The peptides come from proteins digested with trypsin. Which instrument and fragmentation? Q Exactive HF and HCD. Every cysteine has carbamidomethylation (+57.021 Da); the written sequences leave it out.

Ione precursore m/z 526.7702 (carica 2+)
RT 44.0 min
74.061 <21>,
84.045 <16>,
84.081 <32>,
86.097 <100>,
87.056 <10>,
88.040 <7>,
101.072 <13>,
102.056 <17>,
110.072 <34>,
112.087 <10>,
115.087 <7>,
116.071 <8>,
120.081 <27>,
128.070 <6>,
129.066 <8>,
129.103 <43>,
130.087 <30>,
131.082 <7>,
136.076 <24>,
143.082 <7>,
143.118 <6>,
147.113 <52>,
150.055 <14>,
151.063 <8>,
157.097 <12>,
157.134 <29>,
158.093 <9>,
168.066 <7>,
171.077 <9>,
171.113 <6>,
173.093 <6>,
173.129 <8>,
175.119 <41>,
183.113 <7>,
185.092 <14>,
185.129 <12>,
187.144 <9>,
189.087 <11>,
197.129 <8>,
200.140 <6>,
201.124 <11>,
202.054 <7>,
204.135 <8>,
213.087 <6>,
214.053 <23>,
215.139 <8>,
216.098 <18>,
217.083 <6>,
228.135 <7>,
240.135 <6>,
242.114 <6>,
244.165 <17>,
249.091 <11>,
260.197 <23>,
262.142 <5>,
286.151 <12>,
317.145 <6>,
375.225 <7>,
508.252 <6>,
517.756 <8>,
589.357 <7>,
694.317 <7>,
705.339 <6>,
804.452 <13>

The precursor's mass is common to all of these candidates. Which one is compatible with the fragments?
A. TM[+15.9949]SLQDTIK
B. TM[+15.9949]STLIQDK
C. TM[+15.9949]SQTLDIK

C, TM[+15.9949]SQTLDIK. Matched b and y ions by option: 4 for A, 4 for B and 6 for C.

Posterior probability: 99%
Fragment assignments: a1 (74.061); Q-NH3 immonium (84.045); K-NH3 immonium (84.081); L/I immonium (86.097); D immonium (88.040); Q immonium (101.072); y1-H2O (129.103); y1-NH3 (130.087); y1 (147.113); b2-CH4SO (185.092); b2 (249.091); y2 (260.197); int(SQT) (317.145); y3 (375.225); y5 (589.357); y7 (804.452)